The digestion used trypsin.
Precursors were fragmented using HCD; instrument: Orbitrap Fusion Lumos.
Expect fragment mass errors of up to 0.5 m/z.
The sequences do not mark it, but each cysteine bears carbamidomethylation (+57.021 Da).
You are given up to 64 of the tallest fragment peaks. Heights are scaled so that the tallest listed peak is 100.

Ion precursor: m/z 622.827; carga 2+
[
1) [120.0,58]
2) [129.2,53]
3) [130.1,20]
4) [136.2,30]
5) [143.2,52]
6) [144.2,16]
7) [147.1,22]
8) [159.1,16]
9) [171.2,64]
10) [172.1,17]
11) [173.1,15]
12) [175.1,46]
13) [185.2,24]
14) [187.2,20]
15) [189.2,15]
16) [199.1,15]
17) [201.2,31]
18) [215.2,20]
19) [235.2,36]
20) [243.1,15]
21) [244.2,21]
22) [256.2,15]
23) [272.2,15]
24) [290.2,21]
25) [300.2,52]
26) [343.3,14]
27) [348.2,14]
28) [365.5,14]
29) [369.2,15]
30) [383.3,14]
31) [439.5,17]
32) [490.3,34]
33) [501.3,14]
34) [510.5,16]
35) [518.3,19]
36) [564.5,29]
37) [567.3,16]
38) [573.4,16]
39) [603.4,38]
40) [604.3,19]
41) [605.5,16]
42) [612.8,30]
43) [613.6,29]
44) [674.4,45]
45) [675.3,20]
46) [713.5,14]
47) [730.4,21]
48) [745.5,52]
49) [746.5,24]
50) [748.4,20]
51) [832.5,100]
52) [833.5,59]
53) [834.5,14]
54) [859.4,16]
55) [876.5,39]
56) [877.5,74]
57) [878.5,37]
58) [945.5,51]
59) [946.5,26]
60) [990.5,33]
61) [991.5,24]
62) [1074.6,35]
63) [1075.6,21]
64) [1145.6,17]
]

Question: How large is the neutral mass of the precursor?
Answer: Evaluating 2 × (m/z − 1.00728) gives 1243.639 Da.

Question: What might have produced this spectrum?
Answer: VAELSAALAEDR
ID confidence: firm, 99%

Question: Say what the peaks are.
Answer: a2 (143.2); b2 (171.2); y1 (175.1); a3 or y2-H2O (272.2); y2 (290.2); b3 (300.2); y4 (490.3); y11²⁺ (573.4); y5 (603.4); y5 iso1 (604.3); y6 (674.4); y6 iso1 (675.3); y7 (745.5); y7 iso1 (746.5); y8 (832.5); y8 iso1 (833.5); y9 (945.5); y9 iso1 (946.5); y10 (1074.6); y10 iso1 (1075.6); y11 (1145.6)